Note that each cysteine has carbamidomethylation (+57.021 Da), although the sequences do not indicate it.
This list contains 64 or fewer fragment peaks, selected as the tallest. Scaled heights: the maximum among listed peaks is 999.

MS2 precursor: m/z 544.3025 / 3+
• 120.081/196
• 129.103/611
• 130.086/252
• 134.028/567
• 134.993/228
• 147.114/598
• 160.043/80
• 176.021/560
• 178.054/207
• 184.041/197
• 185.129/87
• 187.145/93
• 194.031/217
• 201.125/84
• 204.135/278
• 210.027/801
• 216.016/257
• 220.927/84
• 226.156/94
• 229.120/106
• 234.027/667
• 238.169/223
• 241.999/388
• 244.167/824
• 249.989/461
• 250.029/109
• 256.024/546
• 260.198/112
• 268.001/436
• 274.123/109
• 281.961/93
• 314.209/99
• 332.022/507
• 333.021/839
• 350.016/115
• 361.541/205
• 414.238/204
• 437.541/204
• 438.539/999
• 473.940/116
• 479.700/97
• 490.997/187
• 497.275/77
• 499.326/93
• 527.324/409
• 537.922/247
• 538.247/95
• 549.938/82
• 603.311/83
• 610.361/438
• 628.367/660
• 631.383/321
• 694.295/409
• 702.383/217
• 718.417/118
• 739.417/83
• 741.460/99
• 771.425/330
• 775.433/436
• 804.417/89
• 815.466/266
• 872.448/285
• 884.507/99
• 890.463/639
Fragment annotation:
- 147.114: y(1)
- 260.198: y(2)
- 244.167: y(4) 2+
- 631.383: y(6)
- 718.417: y(7)
- 775.433: y(8)
- 890.463: y(9)
- 414.238: b(4)
- 527.324: b(5)
- 628.367: b(6)
- 741.460: b(7)
- 129.103: y(1)-H2O
- 130.086: y(1)-NH3
- 872.448: y(9)-H2O
- 610.361: b(6)-H2O
- 499.326: a(5)
Suggested sequence: KGDIITIDGSSGQVLK
Match probability: 90%
Modifications: none; Chemical formula: C70H123N19O25; Calculated mass: 1629.8938 Da; Cleavages seen: 10 of 15; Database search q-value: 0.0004; Observed mass: 1629.886 Da; Order not shown by the fragments: K1-I4, S11-G12, Q13-V14

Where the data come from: The peptides result from digestion with trypsin. The instrument in this experiment was Q Exactive.